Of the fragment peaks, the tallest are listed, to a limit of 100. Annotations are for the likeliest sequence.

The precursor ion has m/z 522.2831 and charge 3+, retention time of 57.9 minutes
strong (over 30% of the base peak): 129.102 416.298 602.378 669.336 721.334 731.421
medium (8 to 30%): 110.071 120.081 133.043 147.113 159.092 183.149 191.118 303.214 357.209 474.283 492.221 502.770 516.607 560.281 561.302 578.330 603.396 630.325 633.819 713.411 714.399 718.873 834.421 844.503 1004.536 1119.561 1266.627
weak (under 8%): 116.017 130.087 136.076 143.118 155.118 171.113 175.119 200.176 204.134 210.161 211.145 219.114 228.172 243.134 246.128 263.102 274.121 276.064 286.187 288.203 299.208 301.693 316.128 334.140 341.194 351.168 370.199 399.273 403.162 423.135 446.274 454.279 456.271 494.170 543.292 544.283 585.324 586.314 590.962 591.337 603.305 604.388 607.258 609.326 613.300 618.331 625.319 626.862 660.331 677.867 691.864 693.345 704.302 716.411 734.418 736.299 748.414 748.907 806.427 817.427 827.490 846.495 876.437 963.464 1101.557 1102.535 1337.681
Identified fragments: y1 147.113 | y2 303.214 | y3 416.298 | y4 602.378 | y4 2+ 301.693 | y5 731.421 | y6 844.503 | y7 1004.536 | y7 2+ 502.770 | y8 1119.561 | y8 2+ 560.281 | y9 1266.627 | y9 2+ 633.819 | y10 1337.681 | y10 2+ 669.336 | y11 2+ 718.873 | b2 228.172 | b3 299.208 | b4 446.274 | b5 561.302 | b6 721.334 | b7 834.421 | b8 963.464 | y1-H2O 129.102 | y1-NH3 130.087 | y2-NH3 286.187 | y3-NH3 399.273 | y5-H2O 713.411 | y5-NH3 714.399 | y5-H2O 2+ 357.209 | y8-H2O 1101.557 | y8-NH3 1102.535 | y10-H2O 2+ 660.331 | b2-H2O 210.161 | b2-NH3 211.145 | b5-H2O 543.292 | b5-NH3 544.283 | b6-NH3 704.302 | a2 200.176 | a7 806.427 | parent-NH3 3+ 516.607 | internal-VA-CO 143.118 | internal-VA 171.113 | internal-AF-CO 191.118 | internal-AF 219.114 | internal-LE 243.134 | internal-C[+57.0215]L-CO 246.128 | internal-FD 263.102 | internal-C[+57.0215]L 274.121 | internal-DC[+57.0215] 276.064 | internal-EW 316.128 | internal-AFD 334.140 | internal-C[+57.0215]LE 403.162 | internal-FDC[+57.0215] 423.135 | internal-WIR 456.271 | internal-AFDC[+57.0215] 494.170 | imm F 120.081 | imm C(cam) 133.043 | imm W 159.092
Peptide: KVAFDC[+57.0215]LEWIRK [99%]
Chemical formula: C72H113N19O18S
Intensity explained: 78%
Backbone bonds with an ion: 11 of 11
Source protein: RecQ-like DNA helicase BLM (BLM, P54132)
Location: 873-884
Species: Homo sapiens
Neutral mass: 1563.827 Da

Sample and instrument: The specimen is from Homo sapiens. Sample details: strain: U2OS; treatment: untreated; time: 0 h; extract: His10-SUMO-2 conjugate purification (denaturing). The digesting enzyme was trypsin. Fragmentation mode: HCD.